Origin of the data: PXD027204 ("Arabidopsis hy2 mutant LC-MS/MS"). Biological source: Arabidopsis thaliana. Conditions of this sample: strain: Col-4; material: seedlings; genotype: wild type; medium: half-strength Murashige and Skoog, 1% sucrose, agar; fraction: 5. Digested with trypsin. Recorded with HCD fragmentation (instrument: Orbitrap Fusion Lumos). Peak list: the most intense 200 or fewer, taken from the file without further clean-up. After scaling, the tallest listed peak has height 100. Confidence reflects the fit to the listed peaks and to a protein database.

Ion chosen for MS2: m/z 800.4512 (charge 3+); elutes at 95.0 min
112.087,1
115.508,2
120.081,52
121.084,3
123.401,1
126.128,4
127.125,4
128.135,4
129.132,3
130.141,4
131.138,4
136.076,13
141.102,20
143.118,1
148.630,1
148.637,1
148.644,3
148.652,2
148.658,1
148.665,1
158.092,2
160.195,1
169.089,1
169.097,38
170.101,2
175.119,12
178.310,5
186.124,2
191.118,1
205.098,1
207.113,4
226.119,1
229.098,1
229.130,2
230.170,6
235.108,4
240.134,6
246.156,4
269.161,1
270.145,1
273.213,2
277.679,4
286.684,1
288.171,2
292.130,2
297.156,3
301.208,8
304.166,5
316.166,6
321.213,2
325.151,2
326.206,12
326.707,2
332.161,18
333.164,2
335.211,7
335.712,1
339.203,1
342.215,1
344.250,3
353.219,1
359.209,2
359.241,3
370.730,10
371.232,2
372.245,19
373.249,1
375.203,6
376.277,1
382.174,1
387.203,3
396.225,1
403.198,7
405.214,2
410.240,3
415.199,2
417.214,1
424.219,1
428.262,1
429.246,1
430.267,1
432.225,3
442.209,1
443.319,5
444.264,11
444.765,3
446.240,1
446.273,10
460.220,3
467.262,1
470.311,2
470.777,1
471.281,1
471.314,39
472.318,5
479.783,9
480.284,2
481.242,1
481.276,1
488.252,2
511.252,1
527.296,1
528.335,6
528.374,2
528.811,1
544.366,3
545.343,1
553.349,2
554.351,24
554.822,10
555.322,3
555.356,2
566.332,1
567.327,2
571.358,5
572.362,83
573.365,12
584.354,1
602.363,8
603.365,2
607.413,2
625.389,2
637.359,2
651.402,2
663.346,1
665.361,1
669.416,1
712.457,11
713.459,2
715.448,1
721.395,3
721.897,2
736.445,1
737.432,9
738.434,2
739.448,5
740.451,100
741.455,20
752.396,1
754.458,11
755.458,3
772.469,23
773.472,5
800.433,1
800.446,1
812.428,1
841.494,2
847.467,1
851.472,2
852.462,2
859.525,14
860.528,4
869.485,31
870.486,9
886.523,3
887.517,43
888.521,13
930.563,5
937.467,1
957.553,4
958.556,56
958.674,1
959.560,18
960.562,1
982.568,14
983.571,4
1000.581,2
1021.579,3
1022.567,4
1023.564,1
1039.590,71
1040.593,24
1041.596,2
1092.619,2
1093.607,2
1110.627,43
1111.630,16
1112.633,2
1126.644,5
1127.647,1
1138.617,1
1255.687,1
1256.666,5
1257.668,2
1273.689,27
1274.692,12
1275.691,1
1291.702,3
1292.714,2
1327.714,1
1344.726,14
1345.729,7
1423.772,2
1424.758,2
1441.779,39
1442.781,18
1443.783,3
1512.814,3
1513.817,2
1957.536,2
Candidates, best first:
1. [TMT6plex]-AAVTPAFAPAYAGIN[Ammonia-loss]GLGVSLAR (75%)
Measured neutral mass: 2398.332 Da
Peak assignments: 740.451 b6, 572.362 b4, 1039.590 y11, 958.556 b8, 120.081 F immonium, 1110.627 y12, 887.517 b7, 1441.779 y15, 471.314 b3, 169.097 int PA, 869.485 y9, 1273.689 y13, 1040.593 y11+i, 554.351 b4-H2O, 772.469 y8, 741.455 b6+i, 141.102 int PA-CO, 372.245 b2, 1442.781 y15+i, 959.560 b8+i, 332.161 int PAY, 1111.630 y12+i, 982.568 y10, 859.525 a7, 1344.726 y14, 888.521 b7+i, 136.076 Y immonium, 175.119 y1, 1274.692 y13+i, 573.365 b4+i, 712.457 a6, 754.458 y8-H2O, 446.273 y4, 870.486 y9+i, 602.363 y6, 301.208 b1, 1345.729 y14+i, 403.198 int APAY, 316.166 int PAF, 240.134 int APA, 230.170 intact tag, 773.472 y8+i, 1256.666 y13-NH3, 443.319 a3, 930.563 a8, 1126.644 b10, 472.318 b3+i, 130.141 tag reporter, 1022.567 y11-NH3, 983.571 y10+i, 207.113 int AY-CO, 131.138 tag reporter, 128.135 tag reporter, 860.528 a7+i, 235.108 int AY, 127.125 tag reporter, 246.156 y2, 126.128 tag reporter, 1021.579 y11-H2O, 544.366 a4, 1512.814 y16, 129.132 tag reporter, 359.241 y3, 755.458 y8-H2O+i, 344.250 a2, 121.084 F immonium+i, 460.220 int PAYAG, 1443.783 y15+2i, 387.203 int PAFA, 721.395 y15^2, 229.130 y2-NH3, 852.462 y9-NH3, 851.472 y9-H2O, 1092.619 y12-H2O, 555.356 b4-H2O+i, 1424.758 y15-NH3, 651.402 b5-H2O, 333.164 int PAY+i, 405.214 int YAGI, 371.232 int VSLA, 713.459 a6+i, 170.101 int PA+i, 1041.596 y11+2i, 1423.772 y15-H2O, 1093.607 y12-NH3, 1112.633 y12+2i, 603.365 y6+i, 292.130 int YAG, 273.213 a1, 1257.668 y13-NH3+i, 158.092 y1-NH3, 1513.817 y16+i, 721.897 y15^2+i, 325.151 int GIN[Ammonia-loss]G, 429.246 y4-NH3, 342.215 y3-NH3, 1127.647 b10+i, 1255.687 y13-H2O, 1275.691 y13+2i, 270.145 int TPA, 373.249 b2+i, 545.343 y5, 800.446 precursor^3, 960.562 b8+2i, 1023.564 y11-NH3+i, 428.262 y4-H2O, 669.416 b5, 112.087 R-NH3 immonium, 715.448 y7, 584.354 y6-H2O, 417.214 int TPAF